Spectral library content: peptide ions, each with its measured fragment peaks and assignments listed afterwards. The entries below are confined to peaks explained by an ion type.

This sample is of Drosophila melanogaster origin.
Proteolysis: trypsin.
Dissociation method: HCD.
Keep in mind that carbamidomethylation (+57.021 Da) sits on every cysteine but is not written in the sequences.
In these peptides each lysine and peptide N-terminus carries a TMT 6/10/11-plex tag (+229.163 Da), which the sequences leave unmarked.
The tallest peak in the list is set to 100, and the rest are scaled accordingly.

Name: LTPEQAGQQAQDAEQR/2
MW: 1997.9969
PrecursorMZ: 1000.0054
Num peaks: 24
158.09 7 y1-NH3
175.12 35 y1
227.10 8 int(PE)
230.17 100 tag ion
286.15 13 y2-NH3
303.18 48 y2
315.26 40 a1
343.25 79 b1
355.16 11 int(PEQ)
416.31 21 a2
444.30 66 b2
503.26 74 y4
618.29 9 y5
670.40 15 b4
798.46 15 b5
817.38 9 y7
869.50 9 b6
1054.57 8 b8
1055.58 8 b8 isotope
1130.52 14 y10
1131.52 17 y10 isotope
1201.56 13 y11
1329.62 8 y12
1555.71 26 y14
How sure: confident, 99%